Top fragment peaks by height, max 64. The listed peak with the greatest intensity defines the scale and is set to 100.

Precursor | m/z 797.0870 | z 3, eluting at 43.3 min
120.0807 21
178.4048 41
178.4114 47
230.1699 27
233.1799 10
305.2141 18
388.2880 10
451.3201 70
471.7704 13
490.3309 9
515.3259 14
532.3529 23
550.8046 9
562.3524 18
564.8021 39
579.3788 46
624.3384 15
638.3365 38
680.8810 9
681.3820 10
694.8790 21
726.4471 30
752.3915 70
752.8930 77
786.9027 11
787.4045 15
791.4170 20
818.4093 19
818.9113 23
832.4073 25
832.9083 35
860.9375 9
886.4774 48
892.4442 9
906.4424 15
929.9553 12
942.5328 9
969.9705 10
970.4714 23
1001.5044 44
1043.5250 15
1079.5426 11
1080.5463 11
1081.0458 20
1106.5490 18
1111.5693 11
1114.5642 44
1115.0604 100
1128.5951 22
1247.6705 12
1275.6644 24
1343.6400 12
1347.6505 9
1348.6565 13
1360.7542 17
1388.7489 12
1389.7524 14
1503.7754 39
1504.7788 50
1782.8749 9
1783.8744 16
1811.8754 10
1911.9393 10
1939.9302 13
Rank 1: (tmtpro)-ARPPSEGEFIDC(cam)FQK(tmtpro)
Probability: 99%
Modifications: a TMTpro tag on the N-terminus, carbamidomethylation on C12 and a TMTpro tag on K15 | Chemical formula: C94[13C]14H167N23[15N]4O31S | Intensity explained: 58% | Bonds covered: 9 of 14 | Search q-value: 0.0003 | Source protein: Epidermal growth factor receptor kinase substrate 8-like protein 2 (EPS8L2, Q9H6S3) | Location: 306-320 | Species: Homo sapiens
Marked peaks: {"451.3201": "y(1)", "579.3788": "y(2)", "886.4774": "y(4)", "1001.5044": "y(5)", "532.3529": "b(2)", "942.5328": "b(6)", "471.7704": "b(6)(2+)", "1128.5951": "b(8)", "564.8021": "b(8)(2+)", "1275.6644": "b(9)", "638.3365": "b(9)(2+)", "1388.7489": "b(10)", "694.8790": "b(10)(2+)", "1503.7754": "b(11)", "752.3915": "b(11)(2+)", "832.4073": "b(12)(2+)", "969.9705": "b(14)(2+)", "562.3524": "y(2)-NH3", "515.3259": "b(2)-NH3", "1111.5693": "b(8)-NH3", "1247.6705": "a(9)", "1360.7542": "a(10)", "791.4170": "parent-NH3(3+)", "120.0807": "imm(F)", "305.2141": "intact tag", "752.8930": "b(11)(2+) iso1", "832.9083": "b(12)(2+) iso1", "970.4714": "b(14)(2+) iso1", "1389.7524": "b(10) iso1", "1504.7788": "b(11) iso1"}

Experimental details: The material is from Homo sapiens. Sample details: strain: HCT116; material: cell lysate; extract: soluble fraction after 48-58 °C heat gradient; multiplexed treatments: water control, O-acetyl-ADP-ribose, ADP-ribose, nicotinamide, NAD, AMP (1 mM each). For digestion, trypsin was used. Instrument: Orbitrap Fusion Lumos (fragmentation by HCD).